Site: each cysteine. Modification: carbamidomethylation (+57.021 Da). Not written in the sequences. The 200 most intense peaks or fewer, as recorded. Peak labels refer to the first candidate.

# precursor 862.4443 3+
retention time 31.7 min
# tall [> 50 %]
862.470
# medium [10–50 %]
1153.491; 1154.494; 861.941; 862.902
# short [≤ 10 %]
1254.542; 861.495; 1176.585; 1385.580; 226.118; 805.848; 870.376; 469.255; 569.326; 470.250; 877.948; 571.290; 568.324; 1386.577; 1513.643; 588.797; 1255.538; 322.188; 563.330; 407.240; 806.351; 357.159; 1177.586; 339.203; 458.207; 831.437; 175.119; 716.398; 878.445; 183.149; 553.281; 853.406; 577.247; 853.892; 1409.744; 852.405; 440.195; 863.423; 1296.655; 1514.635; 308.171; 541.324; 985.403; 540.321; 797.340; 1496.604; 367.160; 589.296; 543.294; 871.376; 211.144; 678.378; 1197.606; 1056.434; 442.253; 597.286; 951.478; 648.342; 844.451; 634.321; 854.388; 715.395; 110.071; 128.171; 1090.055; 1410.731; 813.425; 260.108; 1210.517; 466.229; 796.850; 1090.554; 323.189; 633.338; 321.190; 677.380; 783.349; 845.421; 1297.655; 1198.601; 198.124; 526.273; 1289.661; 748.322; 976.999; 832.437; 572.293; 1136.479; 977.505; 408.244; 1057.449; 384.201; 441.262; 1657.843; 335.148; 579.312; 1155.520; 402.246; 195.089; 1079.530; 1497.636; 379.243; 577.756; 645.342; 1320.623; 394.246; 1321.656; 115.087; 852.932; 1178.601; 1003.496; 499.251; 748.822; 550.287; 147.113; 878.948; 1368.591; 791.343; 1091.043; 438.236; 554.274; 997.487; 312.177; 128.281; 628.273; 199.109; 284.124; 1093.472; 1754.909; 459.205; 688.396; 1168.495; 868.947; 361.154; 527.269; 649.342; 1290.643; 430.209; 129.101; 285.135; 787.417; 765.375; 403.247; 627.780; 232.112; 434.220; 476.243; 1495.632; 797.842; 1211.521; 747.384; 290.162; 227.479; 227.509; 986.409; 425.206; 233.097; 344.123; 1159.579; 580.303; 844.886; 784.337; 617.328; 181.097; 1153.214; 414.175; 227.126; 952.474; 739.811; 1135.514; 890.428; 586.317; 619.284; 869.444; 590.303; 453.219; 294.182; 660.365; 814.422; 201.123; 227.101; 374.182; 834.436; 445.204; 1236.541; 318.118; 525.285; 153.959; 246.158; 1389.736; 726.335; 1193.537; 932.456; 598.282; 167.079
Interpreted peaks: 175.119 y1 +R, 312.177 y2 +H, 550.287 y4 +HT, 765.375 y6 +SQ, 852.405 y7 +S, 951.478 y8 +V, 476.243 y8^2, 1079.530 y9 +Q, 1176.585 y10 +P, 588.797 y10^2, 1289.661 y11 +L, 645.342 y11^2, 1657.843 y15, 1754.909 y16 +P, 877.948 y16^2, 976.999 y18^2 +PT, 1090.055 y20^2 +PE, 195.089 b2 +HG, 308.171 b3 +L, 407.240 b4 +V, 633.338 b6 +PE, 831.437 b8 +PT, 1197.606 b12, 1296.655 b13 +V, 1409.744 b14 +L, 374.182 y6-H2O^2, 1159.579 y10-NH3, 868.947 y16-H2O^2, 290.162 b3-H2O, 813.425 b8-H2O, 379.243 a4, 367.160 int PPGD, 425.206 int PEPT, 466.229 int PPGDV, 499.251 int PQVSS, 579.312 int PPGDVL, 110.071 Imm-H, 408.244 b4 iso1, 589.296 y10^2 iso1, 814.422 b8-H2O iso1, 832.437 b8 iso1, 853.406 y7 iso1, 869.444 y16-H2O^2 iso1, 878.445 y16^2 iso1, 878.948 y16^2 iso2, 952.474 y8 iso1, 977.505 y18^2 iso1, 1090.554 y20^2 iso1, 1177.586 y10 iso1, 1198.601 b12 iso1, 1297.655 b13 iso1
Possible identities: {"HGLVPEPTPPGDVLPQVSSQHTHR": 0.99}
Chemical formula: C113H177N35O35
Mass error: -1.4 ppm
Cleavages seen: 16 of 23
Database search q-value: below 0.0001
Protein: Epidermal growth factor receptor kinase substrate 8-like protein 2 (EPS8L2, G5E5T1)
Taxon: Bos taurus
Neutral mass: 2584.311 Da
Order not fixed by the main ion series: H1-G2, P5-E6, P7-T8, P10-D12, S19-Q20, H21-T22
Apparently also in the isolation window: LPQMTPADSGEYVCR/2 at m/z 862.39, with 211.144 b2, 335.148 y2, 339.203 b3, 434.220 y3, 571.290 b5, 597.286 y4, 783.349 y6, 870.376 y7, 985.403 y8, 1153.491 y10, 1254.542 y11, 1385.580 y12, 1513.643 y13

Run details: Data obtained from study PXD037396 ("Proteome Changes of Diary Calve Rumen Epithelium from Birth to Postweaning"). Source species: Bos taurus. Recorded for this sample: strain: Holstein; material: rumen epithelium. Enzyme: trypsin. Fragment spectra were generated by HCD and measured on Q Exactive HF.